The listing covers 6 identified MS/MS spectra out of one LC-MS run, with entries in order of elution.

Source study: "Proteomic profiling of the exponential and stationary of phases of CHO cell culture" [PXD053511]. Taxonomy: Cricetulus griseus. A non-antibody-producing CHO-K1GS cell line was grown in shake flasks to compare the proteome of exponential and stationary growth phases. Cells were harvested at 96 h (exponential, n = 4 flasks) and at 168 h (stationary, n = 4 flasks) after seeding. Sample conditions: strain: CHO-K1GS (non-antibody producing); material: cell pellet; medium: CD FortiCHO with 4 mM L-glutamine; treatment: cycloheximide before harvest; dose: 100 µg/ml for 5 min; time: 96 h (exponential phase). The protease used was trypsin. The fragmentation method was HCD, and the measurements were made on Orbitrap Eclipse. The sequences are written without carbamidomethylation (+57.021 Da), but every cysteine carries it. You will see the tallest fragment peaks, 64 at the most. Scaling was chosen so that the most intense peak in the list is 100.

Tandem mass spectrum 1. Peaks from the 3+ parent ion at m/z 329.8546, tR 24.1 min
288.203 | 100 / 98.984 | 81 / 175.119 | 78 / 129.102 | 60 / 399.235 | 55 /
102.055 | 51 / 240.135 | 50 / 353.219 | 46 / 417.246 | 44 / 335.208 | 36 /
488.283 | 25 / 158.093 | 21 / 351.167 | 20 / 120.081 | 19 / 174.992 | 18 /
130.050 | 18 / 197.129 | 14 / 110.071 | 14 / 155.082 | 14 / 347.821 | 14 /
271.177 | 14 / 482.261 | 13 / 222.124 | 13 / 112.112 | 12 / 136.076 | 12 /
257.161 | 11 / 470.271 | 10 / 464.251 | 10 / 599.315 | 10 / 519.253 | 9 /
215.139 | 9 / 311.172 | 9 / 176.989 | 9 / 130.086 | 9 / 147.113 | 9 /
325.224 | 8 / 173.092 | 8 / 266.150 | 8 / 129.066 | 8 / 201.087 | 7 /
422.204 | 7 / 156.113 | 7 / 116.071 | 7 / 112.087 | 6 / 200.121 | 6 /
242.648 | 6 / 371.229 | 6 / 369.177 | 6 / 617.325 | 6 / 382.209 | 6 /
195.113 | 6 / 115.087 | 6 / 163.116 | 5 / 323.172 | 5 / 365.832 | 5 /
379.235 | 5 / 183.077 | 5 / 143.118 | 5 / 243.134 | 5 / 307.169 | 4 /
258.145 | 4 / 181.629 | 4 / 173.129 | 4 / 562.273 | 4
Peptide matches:
* EKIEAELR, probability 99%
Formula: C42H74N12O15
Monoisotopic mass: 986.5397 Da
Matched intensity: 52%
Bonds covered: 6 of 7
Organism: Cricetulus griseus
Observed mass: 986.542 Da
Assignments: 102.06 a1 | 112.09 Imm-R-NH3 | 158.09 y1-NH3 | 173.09 internal EA-CO | 175.12 y1 | 183.08 internal EA-H2O | 200.12 y3-H2O^2+ | 201.09 internal EA | 215.14 internal IE-CO | 240.14 b2-H2O | 243.13 internal IE | 258.15 b2 | 271.18 y2-NH3 | 288.20 y2 | 353.22 b3-H2O | 371.23 b3 | 399.24 y3-H2O | 417.25 y3 | 470.27 y4-H2O | 482.26 b4-H2O | 488.28 y4 | 599.32 y5-H2O | 617.33 y5

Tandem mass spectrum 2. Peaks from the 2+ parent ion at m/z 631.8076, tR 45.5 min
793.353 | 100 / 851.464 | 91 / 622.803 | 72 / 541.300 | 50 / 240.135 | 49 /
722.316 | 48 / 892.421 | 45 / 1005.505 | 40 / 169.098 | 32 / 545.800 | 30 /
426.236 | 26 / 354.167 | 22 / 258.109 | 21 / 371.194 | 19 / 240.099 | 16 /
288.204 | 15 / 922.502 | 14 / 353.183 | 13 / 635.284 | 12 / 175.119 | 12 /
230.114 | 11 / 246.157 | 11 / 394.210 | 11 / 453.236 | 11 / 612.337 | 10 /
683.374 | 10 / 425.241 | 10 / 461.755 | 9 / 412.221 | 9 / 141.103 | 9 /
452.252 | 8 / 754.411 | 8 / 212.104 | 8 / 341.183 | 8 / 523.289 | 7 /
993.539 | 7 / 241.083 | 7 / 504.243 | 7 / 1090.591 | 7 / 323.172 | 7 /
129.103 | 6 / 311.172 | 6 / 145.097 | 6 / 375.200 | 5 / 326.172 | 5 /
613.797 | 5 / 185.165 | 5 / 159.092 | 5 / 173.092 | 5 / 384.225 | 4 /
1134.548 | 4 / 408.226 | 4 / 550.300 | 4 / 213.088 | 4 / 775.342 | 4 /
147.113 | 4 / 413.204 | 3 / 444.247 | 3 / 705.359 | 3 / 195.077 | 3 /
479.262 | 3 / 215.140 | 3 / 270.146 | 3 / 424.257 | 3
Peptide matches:
* QELVASMEEAR, probability 99%
Formula: C51H87N15O20S
Monoisotopic mass: 1261.5973 Da
Matched intensity: 54%
Bonds covered: 10 of 10
Observed mass: 1261.601 Da
Assignments: 175.12 y1 | 230.11 a2 | 240.10 b2-H2O | 241.08 b2-NH3 | 246.16 y2 | 258.11 b2 | 353.18 b3-H2O | 354.17 b3-NH3 | 371.19 b3 | 375.20 y3 | 452.25 b4-H2O | 453.24 b4-NH3 | 504.24 y4 | 523.29 b5-H2O | 541.30 b5 | 622.80 precursor-H2O^2+ | 635.28 y5 | 722.32 y6 | 775.34 y7-H2O | 793.35 y7 | 892.42 y8 | 1005.51 y9 | 1134.55 y10

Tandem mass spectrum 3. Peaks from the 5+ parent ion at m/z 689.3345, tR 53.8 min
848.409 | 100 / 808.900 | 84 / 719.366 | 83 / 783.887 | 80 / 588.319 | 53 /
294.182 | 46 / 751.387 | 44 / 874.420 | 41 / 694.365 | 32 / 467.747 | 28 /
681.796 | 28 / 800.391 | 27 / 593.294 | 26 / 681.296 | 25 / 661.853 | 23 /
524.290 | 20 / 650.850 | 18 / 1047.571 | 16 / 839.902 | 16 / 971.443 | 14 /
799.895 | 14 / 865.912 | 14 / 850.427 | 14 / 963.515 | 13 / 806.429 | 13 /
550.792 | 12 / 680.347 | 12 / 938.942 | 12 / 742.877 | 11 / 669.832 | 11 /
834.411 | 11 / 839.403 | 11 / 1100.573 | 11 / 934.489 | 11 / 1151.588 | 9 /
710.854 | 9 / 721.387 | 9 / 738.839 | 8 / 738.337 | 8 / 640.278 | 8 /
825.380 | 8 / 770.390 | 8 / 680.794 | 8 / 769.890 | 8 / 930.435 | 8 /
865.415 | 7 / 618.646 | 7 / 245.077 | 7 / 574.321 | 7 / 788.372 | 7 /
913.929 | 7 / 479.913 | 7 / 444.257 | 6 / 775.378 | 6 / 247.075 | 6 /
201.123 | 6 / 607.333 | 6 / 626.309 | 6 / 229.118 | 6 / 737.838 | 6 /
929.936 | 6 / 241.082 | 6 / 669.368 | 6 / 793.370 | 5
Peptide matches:
* VSTRPQHQIQFDEEMDNSSLHLEKPSDFK, probability 99%
Formula: C148H228N42O51S
Monoisotopic mass: 3441.6259 Da
Matched intensity: 83%
Bonds covered: 21 of 28
Organism: Cricetulus griseus
Observed mass: 3441.636 Da
Assignments: 201.12 internal SL | 245.08 internal DE | 247.08 internal MD | 294.18 y2 | 444.26 b4 | 467.75 b8^2+ | 479.91 b12^3+ | 524.29 b9^2+ | 550.79 y9^2+ | 588.32 b10^2+ | 593.29 y5 | 607.33 y10^2+ | 650.85 y11^2+ | 661.85 b11^2+ | 669.37 b6 | 694.37 y12^2+ | 710.85 b12-NH3^2+ | 719.37 b12^2+ | 721.39 y6 | 742.88 y13-NH3^2+ | 751.39 y13^2+ | 775.38 b13-NH3^2+ | 783.89 b13^2+ | 799.90 y14-H2O^2+ | 800.39 y14-NH3^2+ | 806.43 b7 | 808.90 y14^2+ | 839.40 b14-H2O^2+ | 839.90 b14-NH3^2+ | 848.41 b14^2+ | 850.43 y7 | 865.42 y15-H2O^2+ | 865.91 y15-NH3^2+ | 874.42 y15^2+ | 913.93 b15^2+ | 929.94 y16-H2O^2+ | 930.44 y16-NH3^2+ | 934.49 b8 | 938.94 y16^2+ | 963.52 y8 | 971.44 b16^2+ | 1047.57 b9 | 1100.57 y9

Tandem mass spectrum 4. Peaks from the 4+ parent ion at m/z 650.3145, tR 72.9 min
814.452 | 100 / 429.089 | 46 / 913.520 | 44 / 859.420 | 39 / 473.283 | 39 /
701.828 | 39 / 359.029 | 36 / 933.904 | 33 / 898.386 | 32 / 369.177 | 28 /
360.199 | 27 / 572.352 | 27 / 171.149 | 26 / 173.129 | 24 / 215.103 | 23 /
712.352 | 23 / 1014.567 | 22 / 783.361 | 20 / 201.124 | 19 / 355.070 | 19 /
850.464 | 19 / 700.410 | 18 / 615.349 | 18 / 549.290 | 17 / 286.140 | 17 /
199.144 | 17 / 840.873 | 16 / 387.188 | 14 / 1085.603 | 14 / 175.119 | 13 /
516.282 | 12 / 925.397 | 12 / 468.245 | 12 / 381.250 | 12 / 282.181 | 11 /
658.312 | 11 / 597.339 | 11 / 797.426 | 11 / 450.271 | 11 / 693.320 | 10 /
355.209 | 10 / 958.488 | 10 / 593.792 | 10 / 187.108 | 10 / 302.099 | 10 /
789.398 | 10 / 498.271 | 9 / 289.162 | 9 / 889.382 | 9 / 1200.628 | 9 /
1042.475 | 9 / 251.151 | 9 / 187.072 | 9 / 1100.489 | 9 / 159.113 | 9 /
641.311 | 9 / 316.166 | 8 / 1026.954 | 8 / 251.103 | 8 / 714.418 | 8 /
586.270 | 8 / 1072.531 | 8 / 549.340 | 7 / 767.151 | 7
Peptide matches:
* VVTVFSVADDYSENNVFYGHHAK, probability 99%
Formula: C118H168N30O37
Monoisotopic mass: 2597.2187 Da
Matched intensity: 39%
Bonds covered: 16 of 22
Observed mass: 2597.229 Da
Assignments: 171.15 a2 | 199.14 b2 | 201.12 y2-NH3 | 282.18 b3-H2O | 286.14 internal VAD | 302.10 internal ADD | 355.21 y3 | 381.25 b4-H2O | 549.29 y5 | 593.79 y10^2+ | 615.35 b6-H2O | 658.31 y11^2+ | 693.32 y12-NH3^2+ | 701.83 y12^2+ | 712.35 y6 | 714.42 b7-H2O | 783.36 y13^2+ | 840.87 y14^2+ | 859.42 y7 | 889.38 y15-H2O^2+ | 898.39 y15^2+ | 925.40 y16-NH3^2+ | 933.90 y16^2+ | 958.49 y8 | 1026.95 y18^2+ | 1072.53 y9 | 1100.49 y19^2+

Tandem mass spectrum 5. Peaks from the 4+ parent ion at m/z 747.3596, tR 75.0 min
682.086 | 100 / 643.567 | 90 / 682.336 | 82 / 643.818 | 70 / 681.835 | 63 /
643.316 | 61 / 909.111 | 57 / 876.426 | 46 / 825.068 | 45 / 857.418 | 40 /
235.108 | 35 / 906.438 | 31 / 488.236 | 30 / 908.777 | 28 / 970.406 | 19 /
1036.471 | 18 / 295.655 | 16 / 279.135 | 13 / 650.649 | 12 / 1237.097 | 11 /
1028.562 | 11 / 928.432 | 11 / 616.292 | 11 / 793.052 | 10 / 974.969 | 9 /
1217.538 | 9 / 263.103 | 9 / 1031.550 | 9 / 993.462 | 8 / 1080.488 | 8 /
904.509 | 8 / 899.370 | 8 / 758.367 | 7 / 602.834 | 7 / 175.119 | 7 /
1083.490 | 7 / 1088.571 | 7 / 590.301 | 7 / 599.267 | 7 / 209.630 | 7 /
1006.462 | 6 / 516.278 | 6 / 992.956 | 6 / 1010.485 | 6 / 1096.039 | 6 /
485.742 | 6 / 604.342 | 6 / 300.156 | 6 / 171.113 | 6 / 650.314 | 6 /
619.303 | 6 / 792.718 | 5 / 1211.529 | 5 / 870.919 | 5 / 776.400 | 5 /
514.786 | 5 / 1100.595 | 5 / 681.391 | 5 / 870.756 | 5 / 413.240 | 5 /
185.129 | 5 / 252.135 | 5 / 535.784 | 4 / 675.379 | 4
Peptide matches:
* DFPGPPGEGLAHGPAAFSYTAIQDGDSRR, probability 90%
Formula: C131H192N38O43
Monoisotopic mass: 2985.4005 Da
Matched intensity: 56%
Bonds covered: 12 of 28
Observed mass: 2985.409 Da
Assignments: 175.12 y1 | 209.63 y3^2+ | 235.11 a2 | 252.14 internal PGP | 263.10 b2 | 295.66 y5^2+ | 300.16 internal EGL | 590.30 y5 | 650.31 y18^3+ | 650.65 y18^3+ isotope | 681.84 y27^4+ | 682.09 y27^4+ isotope | 682.34 y27^4+ 2nd isotope | 758.37 y13^2+ | 792.72 y23^3+ | 793.05 y23^3+ isotope | 825.07 y24^3+ | 857.42 y25^3+ | 876.43 y26^3+ | 906.44 y17^2+ | 908.78 y27^3+ | 909.11 y27^3+ isotope | 974.97 y18^2+ | 1010.49 y19^2+ | 1237.10 y24^2+

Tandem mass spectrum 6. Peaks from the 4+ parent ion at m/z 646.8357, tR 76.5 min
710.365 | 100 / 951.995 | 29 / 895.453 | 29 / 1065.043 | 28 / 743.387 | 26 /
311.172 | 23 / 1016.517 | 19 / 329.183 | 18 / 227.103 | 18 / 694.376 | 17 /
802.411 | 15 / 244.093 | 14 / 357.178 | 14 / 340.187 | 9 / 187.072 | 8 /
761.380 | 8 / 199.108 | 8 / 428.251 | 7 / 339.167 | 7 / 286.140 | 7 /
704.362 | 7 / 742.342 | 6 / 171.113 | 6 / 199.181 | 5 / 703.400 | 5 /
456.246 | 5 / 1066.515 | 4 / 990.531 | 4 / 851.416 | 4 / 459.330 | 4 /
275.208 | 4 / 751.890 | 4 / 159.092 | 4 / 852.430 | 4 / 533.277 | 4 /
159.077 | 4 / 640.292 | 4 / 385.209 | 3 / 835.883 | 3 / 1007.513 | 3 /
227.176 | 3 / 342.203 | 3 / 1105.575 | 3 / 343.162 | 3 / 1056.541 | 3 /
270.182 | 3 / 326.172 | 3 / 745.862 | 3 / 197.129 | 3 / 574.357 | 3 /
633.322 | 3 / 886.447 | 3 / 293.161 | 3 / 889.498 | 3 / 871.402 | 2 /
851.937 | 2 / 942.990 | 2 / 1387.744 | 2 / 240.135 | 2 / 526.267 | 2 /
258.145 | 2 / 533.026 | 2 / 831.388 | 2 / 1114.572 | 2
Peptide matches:
* ADGIVPEIWTDGPKDTSVEDALKK, probability 99%
Formula: C114H182N28O40
Monoisotopic mass: 2583.3068 Da
Matched intensity: 81%
Bonds covered: 16 of 23
Organism: Cricetulus griseus
Observed mass: 2583.314 Da
Assignments: 159.08 a2 | 159.09 Imm-W | 171.11 internal GI | 187.07 b2 | 197.13 internal VP | 199.11 internal PE-CO | 227.10 internal PE | 244.09 b3 | 270.18 internal GIV | 275.21 y2 | 286.14 internal DGI | 326.17 internal VPE | 329.18 a4 | 339.17 b4-H2O | 340.19 internal PEI | 357.18 b4 | 385.21 internal DGIV | 428.25 a5 | 456.25 b5 | 459.33 y4 | 526.27 internal PEIW | 574.36 y5 | 694.38 y13^2+ | 703.40 y6 | 710.37 y19^3+ | 742.34 internal PEIWTD | 743.39 y20^3+ | 751.89 y14^2+ | 802.41 y15^2+ | 886.45 y16-H2O^2+ | 889.50 y8 | 895.45 y16^2+ | 942.99 y17-H2O^2+ | 952.00 y17^2+ | 1007.51 y18-H2O^2+ | 1016.52 y18^2+ | 1065.04 y19^2+ | 1105.58 y10 | 1114.57 y20^2+ | 1387.74 y13